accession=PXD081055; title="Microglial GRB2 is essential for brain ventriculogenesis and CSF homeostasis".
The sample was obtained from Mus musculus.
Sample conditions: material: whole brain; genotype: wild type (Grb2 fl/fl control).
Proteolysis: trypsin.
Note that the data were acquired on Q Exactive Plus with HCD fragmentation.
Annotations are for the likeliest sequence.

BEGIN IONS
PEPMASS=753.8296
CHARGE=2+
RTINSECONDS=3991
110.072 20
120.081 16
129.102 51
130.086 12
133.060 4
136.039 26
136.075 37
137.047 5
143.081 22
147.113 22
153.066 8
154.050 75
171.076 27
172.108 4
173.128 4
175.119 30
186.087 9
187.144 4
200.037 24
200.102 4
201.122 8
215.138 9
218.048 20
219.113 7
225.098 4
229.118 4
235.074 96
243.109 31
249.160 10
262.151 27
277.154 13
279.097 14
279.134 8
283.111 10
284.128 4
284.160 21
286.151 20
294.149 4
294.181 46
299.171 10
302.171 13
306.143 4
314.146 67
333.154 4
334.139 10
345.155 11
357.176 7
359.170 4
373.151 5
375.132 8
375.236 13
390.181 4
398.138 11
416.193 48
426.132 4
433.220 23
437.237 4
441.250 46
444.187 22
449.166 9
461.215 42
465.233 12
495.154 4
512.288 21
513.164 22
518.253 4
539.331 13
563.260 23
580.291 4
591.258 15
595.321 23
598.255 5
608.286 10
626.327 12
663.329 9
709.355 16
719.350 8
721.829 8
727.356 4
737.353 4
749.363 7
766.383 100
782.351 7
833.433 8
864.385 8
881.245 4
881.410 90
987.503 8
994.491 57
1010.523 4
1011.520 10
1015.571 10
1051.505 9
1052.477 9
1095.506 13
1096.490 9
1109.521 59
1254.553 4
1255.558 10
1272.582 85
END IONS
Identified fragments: 136.075 = Y immonium | 171.076 = b2-CH4SO | 175.119 = y1 | 235.074 = b2 | 262.151 = y2 | 334.139 = b3-CH4SO | 375.236 = y3 | 398.138 = b3 | 426.132 = internal-M[Oxidation]YD | 449.166 = b4-CH4SO | 495.154 = b4-H2O | 513.164 = b4 | 595.321 = y5 | 721.829 = precursor-CH4SO^2 | 749.363 = y7-NH3 | 766.383 = y7 | 864.385 = y8-NH3 | 881.410 = y8 | 994.491 = y9 | 1109.521 = y10 | 1255.558 = y11-NH3 | 1272.582 = y11
Rank 1: SM[Oxidation]YDLDGNGYISR (almost certain)
Precursor error: -0.7 ppm
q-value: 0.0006
Observed mass: 1505.645 Da